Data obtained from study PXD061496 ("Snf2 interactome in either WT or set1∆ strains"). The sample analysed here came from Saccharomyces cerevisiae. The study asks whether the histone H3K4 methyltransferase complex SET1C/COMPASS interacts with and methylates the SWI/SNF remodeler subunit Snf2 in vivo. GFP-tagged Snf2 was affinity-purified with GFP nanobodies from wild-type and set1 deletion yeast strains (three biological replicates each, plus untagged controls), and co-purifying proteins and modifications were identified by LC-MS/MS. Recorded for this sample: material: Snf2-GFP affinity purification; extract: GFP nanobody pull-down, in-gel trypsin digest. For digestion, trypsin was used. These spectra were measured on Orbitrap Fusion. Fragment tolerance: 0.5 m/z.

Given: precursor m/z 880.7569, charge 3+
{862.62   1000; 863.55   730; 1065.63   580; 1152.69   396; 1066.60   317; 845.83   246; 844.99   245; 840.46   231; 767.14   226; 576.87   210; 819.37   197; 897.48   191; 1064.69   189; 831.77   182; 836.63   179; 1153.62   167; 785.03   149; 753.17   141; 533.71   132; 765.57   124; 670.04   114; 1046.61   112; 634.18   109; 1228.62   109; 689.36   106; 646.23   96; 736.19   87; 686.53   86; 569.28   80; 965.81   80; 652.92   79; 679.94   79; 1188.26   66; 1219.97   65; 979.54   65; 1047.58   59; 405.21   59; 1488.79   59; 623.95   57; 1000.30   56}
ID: NAPLDSKDENFASVSPAGPSSVHN(+0.98)AK (confidence 0.80)
Neutral mass: 2639.249 Da
Identified fragments: 569.28 -> y5; 840.46 -> y8; 897.48 -> y9; 1065.63 -> y11; 1152.69 -> y12; 576.87 -> y12++; 670.04 -> y14++; 819.37 -> y24+++; 1488.79 -> b14; 686.53 -> b13-H2O++; 736.19 -> b14-H2O++; 533.71 -> y11++ or b10-H2O++; 1066.60 -> y11 isotope; 1153.62 -> y12 isotope